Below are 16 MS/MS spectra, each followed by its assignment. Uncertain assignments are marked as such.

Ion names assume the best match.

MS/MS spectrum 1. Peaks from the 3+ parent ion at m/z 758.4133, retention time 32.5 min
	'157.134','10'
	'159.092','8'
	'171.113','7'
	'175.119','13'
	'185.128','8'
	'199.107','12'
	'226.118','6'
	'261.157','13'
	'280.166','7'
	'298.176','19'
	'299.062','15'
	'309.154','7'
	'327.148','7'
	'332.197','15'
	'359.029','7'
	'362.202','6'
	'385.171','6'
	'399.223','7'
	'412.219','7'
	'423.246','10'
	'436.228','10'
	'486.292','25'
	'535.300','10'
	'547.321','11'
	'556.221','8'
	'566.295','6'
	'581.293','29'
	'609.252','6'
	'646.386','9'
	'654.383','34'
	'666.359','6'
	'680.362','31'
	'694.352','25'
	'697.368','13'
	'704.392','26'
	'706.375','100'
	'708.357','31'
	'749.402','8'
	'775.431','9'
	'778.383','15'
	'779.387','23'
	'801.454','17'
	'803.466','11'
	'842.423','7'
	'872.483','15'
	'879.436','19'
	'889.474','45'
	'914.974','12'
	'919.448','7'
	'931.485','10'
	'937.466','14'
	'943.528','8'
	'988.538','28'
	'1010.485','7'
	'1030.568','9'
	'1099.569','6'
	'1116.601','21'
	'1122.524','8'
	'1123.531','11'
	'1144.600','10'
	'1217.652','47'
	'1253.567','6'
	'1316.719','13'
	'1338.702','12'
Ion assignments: a2 at 157.134, b2 at 185.128, b3 at 332.197, y7-18 at 842.423, y17(2+) at 914.974, y8 at 931.485
Top candidate: AIFLAAQKEADLAAQEEAAK[Carbamidomethyl]K
Assignment confidence: 0.15
Close rivals: AIFLAAQKEADLAAQE[Carbamidomethyl]EAAKK [0.10]; AIFLAAQKEADLAAQEE[Carbamidomethyl]AAKK [0.10]; other [0.65]

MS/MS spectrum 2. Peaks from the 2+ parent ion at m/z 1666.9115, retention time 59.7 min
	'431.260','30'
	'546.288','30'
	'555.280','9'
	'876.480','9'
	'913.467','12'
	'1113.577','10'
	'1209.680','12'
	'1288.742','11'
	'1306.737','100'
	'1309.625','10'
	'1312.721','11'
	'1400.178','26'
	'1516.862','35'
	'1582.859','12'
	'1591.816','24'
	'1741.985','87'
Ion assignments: y4 at 431.260, y5 at 546.288, int PLATGD at 555.280, b10 at 913.467, y11 at 1209.680, y12 at 1306.737, y14 at 1516.862, b16 at 1591.816, y17 at 1741.985
Top candidate: GIPLATGDTSPEPELLPGAPLPPPKEVIN[Deamidated]GNIK
Assignment confidence: 0.60
Close rivals: other [0.40]

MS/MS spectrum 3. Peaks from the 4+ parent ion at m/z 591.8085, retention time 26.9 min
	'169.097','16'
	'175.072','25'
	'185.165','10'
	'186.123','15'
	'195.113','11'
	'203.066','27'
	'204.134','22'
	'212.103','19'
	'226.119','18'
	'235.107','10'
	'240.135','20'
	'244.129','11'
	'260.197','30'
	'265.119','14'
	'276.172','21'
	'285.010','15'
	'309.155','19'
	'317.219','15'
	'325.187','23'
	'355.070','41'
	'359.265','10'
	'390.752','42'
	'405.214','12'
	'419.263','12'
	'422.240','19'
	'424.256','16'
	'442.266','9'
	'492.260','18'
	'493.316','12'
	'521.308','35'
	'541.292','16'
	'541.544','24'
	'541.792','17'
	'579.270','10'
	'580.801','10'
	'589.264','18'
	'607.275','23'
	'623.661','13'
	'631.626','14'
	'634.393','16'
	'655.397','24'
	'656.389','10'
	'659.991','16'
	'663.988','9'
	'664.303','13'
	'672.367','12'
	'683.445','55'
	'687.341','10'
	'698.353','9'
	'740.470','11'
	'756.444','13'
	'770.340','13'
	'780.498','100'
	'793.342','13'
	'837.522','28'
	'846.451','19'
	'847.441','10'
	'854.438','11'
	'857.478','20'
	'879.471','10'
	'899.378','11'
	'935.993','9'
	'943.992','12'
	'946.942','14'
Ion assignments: a2 at 175.072, b2 at 203.066, y2 at 260.197, int PPN at 309.155, int PNL at 325.187, y3 at 359.265, y7(2+) at 390.752, int FKE at 405.214, int PPNL at 422.240, int PNLV at 424.256, int PPNLV at 521.308, y17(4+) at 541.292, y17(4+) 13C at 541.544, y17(4+) 13C2 at 541.792, b5-18 at 589.264, b5 at 607.275, b15(3+) at 631.626, int PPNLVL at 634.393, y16(3+) at 672.367, y6 at 683.445, b6 at 770.340, y7 at 780.498, y14(2+) at 879.471, b7 at 899.378, y15(2+) at 943.992, b15(2+) at 946.942
Top candidate: SDFKEYEKEQDK[Carbamidomethyl]PPNLVLK
Assignment confidence: 0.25
Close rivals: SDFKEYEK[Carbamidomethyl]EQDKPPNLVLK [0.25]; SDFKEYEKE[Carbamidomethyl]QDKPPNLVLK [0.10]; SDFKEYEKEQD[Carbamidomethyl]KPPNLVLK [0.10]; other [0.30]

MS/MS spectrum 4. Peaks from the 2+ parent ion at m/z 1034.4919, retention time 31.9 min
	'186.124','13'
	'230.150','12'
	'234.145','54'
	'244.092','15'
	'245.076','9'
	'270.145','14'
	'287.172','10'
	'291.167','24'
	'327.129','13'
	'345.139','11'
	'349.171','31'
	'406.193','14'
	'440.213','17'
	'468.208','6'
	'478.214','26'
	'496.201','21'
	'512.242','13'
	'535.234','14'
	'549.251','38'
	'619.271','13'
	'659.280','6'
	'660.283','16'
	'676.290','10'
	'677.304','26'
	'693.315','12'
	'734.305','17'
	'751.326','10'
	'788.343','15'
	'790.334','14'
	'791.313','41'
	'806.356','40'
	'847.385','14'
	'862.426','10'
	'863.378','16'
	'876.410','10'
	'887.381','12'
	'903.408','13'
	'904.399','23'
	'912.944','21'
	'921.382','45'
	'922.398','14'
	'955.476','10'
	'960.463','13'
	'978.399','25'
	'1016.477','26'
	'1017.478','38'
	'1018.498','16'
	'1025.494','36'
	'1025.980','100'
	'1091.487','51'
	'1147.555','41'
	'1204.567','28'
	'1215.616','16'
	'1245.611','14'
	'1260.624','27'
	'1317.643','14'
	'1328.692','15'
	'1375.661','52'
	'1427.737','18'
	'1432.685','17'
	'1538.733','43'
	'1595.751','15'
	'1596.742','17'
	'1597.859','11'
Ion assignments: y2 at 234.145, b2 at 244.092, int DE at 245.076, int TK[Carbamidomethyl] at 287.172, b3-18 at 327.129, b3 at 345.139, y3 at 349.171, y4 at 478.214, b4-18 at 512.242, y5 at 549.251, y6-17 at 660.283, b5-17 at 676.290, y6 at 677.304, b5 at 693.315, y7-18 at 788.343, b6-18 at 790.334, b6-17 at 791.313, y7 at 806.356, y14(2+) at 862.426, b7-18 at 903.408, b7-17 at 904.399, y15(2+) at 912.944, y8 at 921.382, b8-17 at 1017.478, precursor-18(2+) at 1025.494, precursor-17(2+) at 1025.980, y10 at 1147.555, b10-17 at 1245.611, y11 at 1260.624, y12 at 1375.661, y13 at 1538.733
Top candidate: QDTK[Carbamidomethyl]YDLILDEQAEDSK
Assignment confidence: 0.45
Close rivals: QDTKYDLILD[Carbamidomethyl]EQAEDSK [0.30]; other [0.25]

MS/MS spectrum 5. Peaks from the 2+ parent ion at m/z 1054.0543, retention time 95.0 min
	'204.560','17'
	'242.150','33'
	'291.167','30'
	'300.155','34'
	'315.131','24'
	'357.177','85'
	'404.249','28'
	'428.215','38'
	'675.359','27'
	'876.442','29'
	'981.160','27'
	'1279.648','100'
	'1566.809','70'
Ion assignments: b2 at 242.150, y3 at 291.167, int DAL at 300.155, int QDA at 315.131, b3 at 357.177, y4 at 404.249, b4 at 428.215, y6 at 675.359, y11 at 1279.648, y14 at 1566.809
Top candidate: IQDALSTVLQYAED[Carbamidomethyl]VLSGK
Assignment confidence: 0.30
Close rivals: IQDALSTVLQYAE[Carbamidomethyl]DVLSGK [0.05]; other [0.65]

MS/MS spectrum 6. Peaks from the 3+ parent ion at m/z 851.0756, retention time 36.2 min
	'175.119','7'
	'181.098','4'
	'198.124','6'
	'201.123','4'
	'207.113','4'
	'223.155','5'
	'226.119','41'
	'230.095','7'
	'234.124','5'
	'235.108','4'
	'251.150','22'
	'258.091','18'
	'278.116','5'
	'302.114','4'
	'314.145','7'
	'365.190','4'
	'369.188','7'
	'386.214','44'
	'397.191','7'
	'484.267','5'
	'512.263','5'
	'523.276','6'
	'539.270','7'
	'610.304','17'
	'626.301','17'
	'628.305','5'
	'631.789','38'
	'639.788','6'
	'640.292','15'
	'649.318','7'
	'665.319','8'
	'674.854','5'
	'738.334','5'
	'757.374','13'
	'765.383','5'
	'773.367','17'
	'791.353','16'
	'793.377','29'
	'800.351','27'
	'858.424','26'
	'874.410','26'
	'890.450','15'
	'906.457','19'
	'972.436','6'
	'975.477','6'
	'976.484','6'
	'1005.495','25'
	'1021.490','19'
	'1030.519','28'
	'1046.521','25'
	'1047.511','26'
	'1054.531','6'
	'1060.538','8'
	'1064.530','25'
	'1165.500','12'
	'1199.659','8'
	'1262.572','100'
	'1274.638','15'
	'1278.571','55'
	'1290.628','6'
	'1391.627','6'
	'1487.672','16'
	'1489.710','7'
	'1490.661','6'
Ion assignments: y1 at 175.119, int PQ-28 at 198.124, int LS at 201.123, int FS-28 at 207.113, a2 at 223.155, int PQ at 226.119, int PC[Carbamidomethyl]-28 at 230.095, int FS at 235.108, b2 at 251.150, int PC[Carbamidomethyl] at 258.091, b3 at 365.190, y3-17 at 369.188, y3 at 386.214, b6(2+) at 397.191, a4 at 484.267, b4 at 512.263, y4 at 523.276, y5 at 610.304, y10(2+) at 631.789, b5 at 665.319, y6 at 757.374, a6 at 765.383, b6 at 793.377, y7 at 858.424, b7 at 906.457, b8-18 at 975.477, b8-18 13C at 976.484, y8 at 1005.495, b9-18 at 1046.521, b9-17 at 1047.511, b9 at 1064.530, y9 at 1165.500, y10 at 1262.572, y12 at 1487.672
Top candidate: LHNFH[Oxidation]QLSAPQPC[Carbamidomethyl]FTFSHPNR
Assignment confidence: 0.70
Close rivals: other [0.30]

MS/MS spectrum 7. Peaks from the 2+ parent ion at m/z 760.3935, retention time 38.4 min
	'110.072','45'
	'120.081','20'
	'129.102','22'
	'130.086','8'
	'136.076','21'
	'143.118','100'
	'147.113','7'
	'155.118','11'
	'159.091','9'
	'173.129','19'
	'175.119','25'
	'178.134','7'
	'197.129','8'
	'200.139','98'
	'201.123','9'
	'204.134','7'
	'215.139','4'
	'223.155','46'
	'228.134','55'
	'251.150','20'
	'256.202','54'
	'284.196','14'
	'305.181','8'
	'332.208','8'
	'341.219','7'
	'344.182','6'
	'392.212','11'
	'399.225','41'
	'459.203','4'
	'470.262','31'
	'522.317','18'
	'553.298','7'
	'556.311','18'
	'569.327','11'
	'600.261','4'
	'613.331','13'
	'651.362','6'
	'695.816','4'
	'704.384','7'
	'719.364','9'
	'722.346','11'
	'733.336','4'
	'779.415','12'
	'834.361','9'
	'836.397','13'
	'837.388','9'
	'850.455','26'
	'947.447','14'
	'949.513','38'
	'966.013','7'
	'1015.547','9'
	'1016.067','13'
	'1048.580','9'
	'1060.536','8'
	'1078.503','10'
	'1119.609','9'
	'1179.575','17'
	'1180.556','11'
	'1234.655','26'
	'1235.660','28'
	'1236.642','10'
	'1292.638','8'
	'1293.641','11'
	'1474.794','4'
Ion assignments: y1-18 at 129.102, y1-17 at 130.086, y1 at 147.113, a2 at 200.139, y2 at 204.134, b2 at 228.134, y3 at 305.181, b3 at 341.219, int ITE at 344.182, y4 at 392.212, b5-18 at 553.298, y7 at 722.346, y8 at 836.397, y10 at 1078.503, y11 at 1179.575, y12 at 1292.638, y12 13C at 1293.641
Top candidate: [Carbamidomethyl]-GIITEINGC[Carbamidomethyl]ISTGK
Assignment confidence: 0.70
Close rivals: other [0.30]

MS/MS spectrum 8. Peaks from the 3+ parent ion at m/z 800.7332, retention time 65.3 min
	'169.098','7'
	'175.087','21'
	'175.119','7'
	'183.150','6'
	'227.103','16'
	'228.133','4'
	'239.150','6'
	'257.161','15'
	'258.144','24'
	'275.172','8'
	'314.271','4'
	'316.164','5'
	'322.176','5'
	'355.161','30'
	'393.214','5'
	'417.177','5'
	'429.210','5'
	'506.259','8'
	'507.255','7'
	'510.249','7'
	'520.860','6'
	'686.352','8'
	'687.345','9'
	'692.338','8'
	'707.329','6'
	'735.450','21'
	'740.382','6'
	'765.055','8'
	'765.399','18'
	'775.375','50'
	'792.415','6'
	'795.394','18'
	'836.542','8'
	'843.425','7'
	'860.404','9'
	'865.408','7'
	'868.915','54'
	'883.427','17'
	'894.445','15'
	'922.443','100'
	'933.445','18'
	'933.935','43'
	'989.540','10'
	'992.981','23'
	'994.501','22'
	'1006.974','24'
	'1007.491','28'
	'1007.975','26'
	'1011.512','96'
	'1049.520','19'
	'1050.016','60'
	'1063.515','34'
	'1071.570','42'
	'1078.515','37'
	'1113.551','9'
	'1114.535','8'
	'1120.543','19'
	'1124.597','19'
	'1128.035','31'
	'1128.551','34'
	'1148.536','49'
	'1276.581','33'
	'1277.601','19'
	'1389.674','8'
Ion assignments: int PE at 227.103, b2 at 228.133, y2-18 at 257.161, y2-17 at 258.144, y2 at 275.172, int PEQ at 355.161, y8(2+) at 506.259, b8(2+) at 510.249, b6 at 775.375, b14-17(2+) at 860.404, b14(2+) at 868.915, a7 at 894.445, b7 at 922.443, b15(2+) at 933.445, b16(2+) at 1006.974, y8 at 1011.512, b17(2+) at 1063.515, y17-17(2+) at 1078.515, a9 at 1120.543, y9 at 1124.597, b9 at 1148.536, b10 at 1276.581, b11 at 1389.674
Top candidate: INDRFEFPEQLPLDEFLQK plus a sodium ion in place of a proton (+21.982 Da), site not determined
Assignment confidence: 0.90
Close rivals: none in contention

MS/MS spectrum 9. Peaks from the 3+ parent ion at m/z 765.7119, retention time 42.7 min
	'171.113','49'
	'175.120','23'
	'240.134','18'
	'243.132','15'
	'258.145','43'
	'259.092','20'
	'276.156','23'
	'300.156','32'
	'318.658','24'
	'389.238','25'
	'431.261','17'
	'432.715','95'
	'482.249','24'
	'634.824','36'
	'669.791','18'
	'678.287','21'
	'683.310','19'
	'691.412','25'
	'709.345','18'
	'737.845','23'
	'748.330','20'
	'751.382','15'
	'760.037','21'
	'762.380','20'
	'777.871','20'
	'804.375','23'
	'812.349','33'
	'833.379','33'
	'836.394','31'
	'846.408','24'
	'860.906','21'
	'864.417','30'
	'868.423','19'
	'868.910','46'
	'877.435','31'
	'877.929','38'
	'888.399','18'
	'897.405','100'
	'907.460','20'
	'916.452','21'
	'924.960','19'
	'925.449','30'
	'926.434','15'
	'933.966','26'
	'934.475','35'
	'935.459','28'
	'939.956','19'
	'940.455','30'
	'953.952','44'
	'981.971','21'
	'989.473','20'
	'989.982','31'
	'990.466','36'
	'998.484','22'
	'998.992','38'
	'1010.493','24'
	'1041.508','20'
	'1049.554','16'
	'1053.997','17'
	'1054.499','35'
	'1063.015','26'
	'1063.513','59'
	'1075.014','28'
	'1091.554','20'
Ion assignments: b2 at 171.113, int LE at 243.132, y2-18 at 258.145, int EE at 259.092, y2 at 276.156, b3 at 300.156, y3 at 389.238, precursor-17(3+) at 760.037, b14(2+) at 833.379, y14-18(2+) at 868.423, y14-17(2+) at 868.910, y14(2+) at 877.435, y14(2+) 13C at 877.929, b15-18(2+) at 888.399, b15(2+) at 897.405, y15-18(2+) at 924.960, y15-17(2+) at 925.449, y15(2+) at 933.966, y15(2+) 13C at 934.475, b16(2+) at 953.952, y16-18(2+) at 989.473, y16-17(2+) at 989.982, y16(2+) at 998.484, y16(2+) 13C at 998.992, b17(2+) at 1010.493, y17-18(2+) at 1053.997, y17-17(2+) at 1054.499, y17(2+) at 1063.015, y17(2+) 13C at 1063.513, b18(2+) at 1075.014
Top candidate: GLEEITVHNKDEVYQILEK and a calcium ion in place of two protons (+37.947 Da), position not fixed by the fragments
Assignment confidence: 0.90
Close rivals: none in contention

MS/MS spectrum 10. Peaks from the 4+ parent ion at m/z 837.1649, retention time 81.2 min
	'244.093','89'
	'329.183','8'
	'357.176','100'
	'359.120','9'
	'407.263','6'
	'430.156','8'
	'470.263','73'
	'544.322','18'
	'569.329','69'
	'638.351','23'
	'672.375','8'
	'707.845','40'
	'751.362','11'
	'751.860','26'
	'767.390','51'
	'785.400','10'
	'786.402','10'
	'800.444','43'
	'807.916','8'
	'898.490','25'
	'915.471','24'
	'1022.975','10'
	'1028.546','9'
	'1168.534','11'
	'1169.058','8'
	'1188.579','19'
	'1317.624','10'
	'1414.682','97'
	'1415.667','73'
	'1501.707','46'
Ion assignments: b2 at 244.093, a3 at 329.183, b3 at 357.176, int DNE at 359.120, y3 at 407.263, int ADNE at 430.156, b4 at 470.263, y4 at 544.322, b5 at 569.329, b6-18 at 638.351, y5 at 672.375, y12(2+) at 707.845, y13(2+) at 751.362, b7-18 at 767.390, b7 at 785.400, y7 at 800.444, y14(2+) at 807.916, b8 at 898.490, y8 at 915.471, y9 at 1028.546, y10 at 1188.579, y11 at 1317.624, y12 at 1414.682, y13 at 1501.707
Top candidate: [Carbamidomethyl]-ADIIVSELLGSFADNELSPEC[Carbamidomethyl]LDGAQHFLK
Assignment confidence: 0.75
Close rivals: other [0.25]

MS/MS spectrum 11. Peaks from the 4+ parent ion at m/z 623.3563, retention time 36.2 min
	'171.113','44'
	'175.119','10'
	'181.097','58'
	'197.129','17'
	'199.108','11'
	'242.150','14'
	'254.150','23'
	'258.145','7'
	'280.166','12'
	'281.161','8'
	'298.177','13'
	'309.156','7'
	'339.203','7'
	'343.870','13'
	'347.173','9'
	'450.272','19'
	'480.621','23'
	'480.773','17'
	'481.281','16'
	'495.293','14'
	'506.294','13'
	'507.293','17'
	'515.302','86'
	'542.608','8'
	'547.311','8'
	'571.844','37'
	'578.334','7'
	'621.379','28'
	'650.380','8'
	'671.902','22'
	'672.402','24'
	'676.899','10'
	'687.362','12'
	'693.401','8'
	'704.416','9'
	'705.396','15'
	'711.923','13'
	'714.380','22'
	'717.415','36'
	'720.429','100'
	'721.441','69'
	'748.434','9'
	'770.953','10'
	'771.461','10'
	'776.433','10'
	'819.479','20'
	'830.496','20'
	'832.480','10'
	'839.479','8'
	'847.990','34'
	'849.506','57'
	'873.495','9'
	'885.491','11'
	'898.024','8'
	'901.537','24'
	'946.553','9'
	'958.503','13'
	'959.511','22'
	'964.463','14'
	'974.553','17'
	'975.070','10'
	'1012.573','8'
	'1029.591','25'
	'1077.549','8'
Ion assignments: no ion series assigned
Top candidate: no peptide assigned

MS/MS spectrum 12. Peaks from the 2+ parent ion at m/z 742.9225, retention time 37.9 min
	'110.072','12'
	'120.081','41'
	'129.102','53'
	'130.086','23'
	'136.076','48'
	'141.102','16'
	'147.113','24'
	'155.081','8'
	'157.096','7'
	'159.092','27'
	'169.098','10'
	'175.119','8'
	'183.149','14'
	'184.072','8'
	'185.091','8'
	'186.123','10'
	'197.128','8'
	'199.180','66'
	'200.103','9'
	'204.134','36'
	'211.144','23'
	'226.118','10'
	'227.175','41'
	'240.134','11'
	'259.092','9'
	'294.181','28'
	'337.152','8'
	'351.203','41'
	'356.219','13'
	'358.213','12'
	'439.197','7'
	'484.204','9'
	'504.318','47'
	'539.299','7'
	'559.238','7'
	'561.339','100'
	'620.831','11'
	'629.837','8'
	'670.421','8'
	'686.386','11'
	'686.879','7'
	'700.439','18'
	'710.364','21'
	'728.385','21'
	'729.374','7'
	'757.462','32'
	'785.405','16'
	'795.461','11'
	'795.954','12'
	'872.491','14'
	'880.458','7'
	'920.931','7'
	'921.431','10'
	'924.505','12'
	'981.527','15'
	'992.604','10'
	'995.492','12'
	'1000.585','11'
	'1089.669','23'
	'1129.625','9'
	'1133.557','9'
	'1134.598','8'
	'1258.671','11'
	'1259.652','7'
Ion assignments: immonium F at 120.081, y1-18 at 129.102, y1-17 at 130.086, y1 at 147.113, a2 at 199.180, b2 at 227.175, y2 at 294.181, b3 at 356.219, int PLF at 358.213, y4 at 504.318, int EEKD[Carbamidomethyl] at 559.238, y10-18(2+) at 620.831, y10(2+) at 629.837, y11(2+) at 686.386, y6 at 700.439, b6 at 785.405, y7 at 872.491, b8 at 981.527, y8 at 1000.585, y9 at 1129.625, y10 at 1258.671
Top candidate: LLEEKD[Carbamidomethyl]PVPLFK
Assignment confidence: 0.45
Close rivals: other [0.55]

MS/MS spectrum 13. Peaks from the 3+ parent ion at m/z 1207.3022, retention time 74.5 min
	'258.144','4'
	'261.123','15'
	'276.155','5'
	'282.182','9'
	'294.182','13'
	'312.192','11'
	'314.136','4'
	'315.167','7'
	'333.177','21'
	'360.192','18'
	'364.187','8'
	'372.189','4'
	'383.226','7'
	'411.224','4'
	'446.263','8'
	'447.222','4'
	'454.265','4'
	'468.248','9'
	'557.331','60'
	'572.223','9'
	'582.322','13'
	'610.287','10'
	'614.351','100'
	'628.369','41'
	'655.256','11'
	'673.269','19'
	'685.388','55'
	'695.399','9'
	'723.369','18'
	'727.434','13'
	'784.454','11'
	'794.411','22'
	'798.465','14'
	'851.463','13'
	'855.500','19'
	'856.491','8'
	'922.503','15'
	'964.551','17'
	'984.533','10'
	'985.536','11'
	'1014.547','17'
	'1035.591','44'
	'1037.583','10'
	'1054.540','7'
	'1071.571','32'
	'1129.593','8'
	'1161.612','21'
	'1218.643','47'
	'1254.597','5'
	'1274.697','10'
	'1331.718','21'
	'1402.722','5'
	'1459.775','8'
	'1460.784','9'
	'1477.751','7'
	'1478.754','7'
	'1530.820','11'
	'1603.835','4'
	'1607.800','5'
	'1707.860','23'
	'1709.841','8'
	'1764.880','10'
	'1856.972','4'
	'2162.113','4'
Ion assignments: int PY at 261.123, int LAP at 282.182, int TPL-18 at 294.182, int TPL at 312.192, int PES at 314.136, y2-18 at 315.167, y2 at 333.177, int PYV at 360.192, int SYL at 364.187, int TAAQ at 372.189, int PLTA at 383.226, int LAPE at 411.224, y3 at 446.263, int PYVS at 447.222, int PLTAA at 454.265, int PAIE[Carbamidomethyl] at 468.248, int PESEE at 572.223, int PLTAAQ at 582.322, int PYVSY at 610.287, y5 at 614.351, int PESEET at 673.269, y6 at 685.388, int PYVSYL at 723.369, y7 at 784.454, b7 at 851.463, y8 at 855.500, b8 at 964.551, y9 at 984.533, y9 13C at 985.536, b9 at 1035.591, y10-17 at 1054.540, y10 at 1071.571, y11 at 1218.643, y12 at 1331.718, y13 at 1459.775, y13 13C at 1460.784, b13 at 1477.751, b13 13C at 1478.754, y14 at 1530.820, b15 at 1707.860
Top candidate: LKPYVSYLAPESEETPLTAAQLFSEAVAPAIE[Carbamidomethyl]K
Assignment confidence: 0.65
Close rivals: LKPYVSYLAPESEETPLTAAQLFSEAVAPAIEK[Carbamidomethyl] [0.05]; other [0.30]

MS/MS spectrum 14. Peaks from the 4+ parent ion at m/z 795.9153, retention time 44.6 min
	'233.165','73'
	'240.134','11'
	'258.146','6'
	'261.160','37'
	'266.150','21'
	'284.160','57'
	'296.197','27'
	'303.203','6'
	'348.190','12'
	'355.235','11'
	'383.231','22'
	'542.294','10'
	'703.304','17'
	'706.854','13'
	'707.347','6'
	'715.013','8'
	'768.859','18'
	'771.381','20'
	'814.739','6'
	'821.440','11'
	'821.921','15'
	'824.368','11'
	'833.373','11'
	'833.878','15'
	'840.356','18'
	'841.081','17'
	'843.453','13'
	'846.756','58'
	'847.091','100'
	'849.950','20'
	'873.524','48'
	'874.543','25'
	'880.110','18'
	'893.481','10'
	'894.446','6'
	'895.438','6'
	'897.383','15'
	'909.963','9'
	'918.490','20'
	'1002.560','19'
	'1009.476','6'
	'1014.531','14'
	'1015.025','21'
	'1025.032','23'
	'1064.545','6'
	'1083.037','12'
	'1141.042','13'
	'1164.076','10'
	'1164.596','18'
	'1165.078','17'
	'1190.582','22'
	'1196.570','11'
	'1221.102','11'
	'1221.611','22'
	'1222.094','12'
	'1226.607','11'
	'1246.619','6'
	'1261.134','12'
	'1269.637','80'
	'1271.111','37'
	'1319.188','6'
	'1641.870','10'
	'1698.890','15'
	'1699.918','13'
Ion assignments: a2 at 233.165, b2 at 261.160, int SPV-18 at 266.150, int SPV at 284.160, int PVV at 296.197, b3 at 348.190, int SPVV at 383.231, int PNYDNV at 703.304, y20(3+) at 846.756, y20(3+) 13C at 847.091, y13(2+) at 849.950, y7 at 873.524, y14-17(2+) at 909.963, y14(2+) at 918.490, y8 at 1002.560, y16(2+) at 1025.032, y18(2+) at 1164.076, y19(2+) at 1221.102, y19(2+) 13C at 1221.611, b11 at 1246.619, y20-17(2+) at 1261.134, y20(2+) at 1269.637, y21(2+) at 1319.188, y13 at 1698.890
Top candidate: FLSPVVPNYDNVHPNYH[Carbamidomethyl]KEPFLQQLK
Assignment confidence: 0.15
Close rivals: FLSPVVPNYDNVHPNYHK[Carbamidomethyl]EPFLQQLK [0.10]; FLSPVVPNYDNVH[Carbamidomethyl]PNYHKEPFLQQLK [0.10]; other [0.65]

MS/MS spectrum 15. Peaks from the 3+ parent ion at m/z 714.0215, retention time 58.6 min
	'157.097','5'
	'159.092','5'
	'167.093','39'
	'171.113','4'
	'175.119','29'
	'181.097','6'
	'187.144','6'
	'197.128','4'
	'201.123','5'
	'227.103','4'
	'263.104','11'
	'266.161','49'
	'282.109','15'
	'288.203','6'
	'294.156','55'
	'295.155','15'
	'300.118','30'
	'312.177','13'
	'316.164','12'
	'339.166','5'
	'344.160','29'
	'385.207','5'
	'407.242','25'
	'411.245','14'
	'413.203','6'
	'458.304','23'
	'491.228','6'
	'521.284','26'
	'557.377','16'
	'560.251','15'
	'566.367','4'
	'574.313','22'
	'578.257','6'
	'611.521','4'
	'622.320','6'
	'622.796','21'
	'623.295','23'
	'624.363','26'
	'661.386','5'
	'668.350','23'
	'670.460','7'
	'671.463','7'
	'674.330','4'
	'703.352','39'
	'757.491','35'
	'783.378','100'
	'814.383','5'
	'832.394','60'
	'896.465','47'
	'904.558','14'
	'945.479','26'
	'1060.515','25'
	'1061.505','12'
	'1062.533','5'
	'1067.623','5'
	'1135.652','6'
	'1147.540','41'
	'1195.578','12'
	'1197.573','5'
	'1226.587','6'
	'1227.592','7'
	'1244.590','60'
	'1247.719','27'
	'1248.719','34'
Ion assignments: a1 at 167.093, y1 at 175.119, int FD at 263.104, a2 at 266.161, int PSD-18 at 282.109, b2 at 294.156, y2-17 at 295.155, int PSD at 300.118, y2 at 312.177, b3 at 407.242, y3 at 411.245, int DLPS at 413.203, b4 at 521.284, y4 at 574.313, y10(2+) at 622.796, y10(2+) 13C at 623.295, b5 at 668.350, y5 at 703.352, b6 at 783.378, y6-18 at 814.383, y6 at 832.394, b7 at 896.465, y7 at 945.479, y8 at 1060.515, b9-18 at 1062.533, y9 at 1147.540, b10 at 1195.578, y10-18 at 1226.587, y10-18 13C at 1227.592, y10 at 1244.590
Top candidate: H[Carbamidomethyl]VINFDLPSDIEEYVHR
Assignment confidence: 0.35
Close rivals: [Carbamidomethyl]-HVINFDLPSDIEEYVHR [0.35]; other [0.30]

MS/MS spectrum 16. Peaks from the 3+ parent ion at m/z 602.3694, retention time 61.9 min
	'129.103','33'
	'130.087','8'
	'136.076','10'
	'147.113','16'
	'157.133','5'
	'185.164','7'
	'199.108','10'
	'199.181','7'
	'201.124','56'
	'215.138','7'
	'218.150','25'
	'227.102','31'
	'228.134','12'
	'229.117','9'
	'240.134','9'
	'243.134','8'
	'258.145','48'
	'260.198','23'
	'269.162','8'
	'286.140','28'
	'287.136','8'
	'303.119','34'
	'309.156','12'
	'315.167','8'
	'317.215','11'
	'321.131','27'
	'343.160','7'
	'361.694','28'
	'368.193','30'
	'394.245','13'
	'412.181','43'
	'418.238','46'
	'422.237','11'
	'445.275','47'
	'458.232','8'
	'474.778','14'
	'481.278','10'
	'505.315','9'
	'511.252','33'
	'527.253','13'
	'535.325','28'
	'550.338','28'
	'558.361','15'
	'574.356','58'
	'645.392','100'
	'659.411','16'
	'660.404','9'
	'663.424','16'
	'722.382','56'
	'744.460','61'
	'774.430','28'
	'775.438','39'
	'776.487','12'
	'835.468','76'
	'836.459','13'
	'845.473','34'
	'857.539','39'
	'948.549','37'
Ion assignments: y1-18 at 129.103, y1-17 at 130.087, y1 at 147.113, b3-17(2+) at 199.108, int TV at 201.124, int NL at 228.134, a2 at 258.145, y2 at 260.198, b2 at 286.140, int AGGT at 287.136, int PPN at 309.156, int GGTV at 315.167, b6(2+) at 361.694, b7(2+) at 418.238, int PPNL at 422.237, b8(2+) at 474.778, int PPNLL at 535.325, y6 at 574.356, y7 at 645.392, b6 at 722.382, y8 at 744.460, b7 at 835.468, y9 at 857.539, b8 at 948.549
Top candidate: [Carbamidomethyl]-DLKPPNLLLVAGGTVLK
Assignment confidence: 0.35
Close rivals: D[Carbamidomethyl]LKPPNLLLVAGGTVLK [0.15]; DLK[Carbamidomethyl]PPNLLLVAGGTVLK [0.15]; other [0.35]

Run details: Sample: Homo sapiens. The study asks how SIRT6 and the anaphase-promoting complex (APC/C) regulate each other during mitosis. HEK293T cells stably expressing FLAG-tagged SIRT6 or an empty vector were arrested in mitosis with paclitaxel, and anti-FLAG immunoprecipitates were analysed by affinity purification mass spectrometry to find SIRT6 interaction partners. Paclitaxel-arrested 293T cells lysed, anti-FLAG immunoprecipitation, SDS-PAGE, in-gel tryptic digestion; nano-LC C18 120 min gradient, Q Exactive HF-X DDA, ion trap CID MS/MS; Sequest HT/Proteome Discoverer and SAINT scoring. Conditions of this sample: strain: HEK293T; material: cells; treatment: paclitaxel (mitotic arrest); time: mitosis; medium: DMEM with 10% fetal bovine serum; extract: anti-FLAG immunoprecipitation, in-gel digest. Digested with trypsin. Fragmentation was carried out by HCD.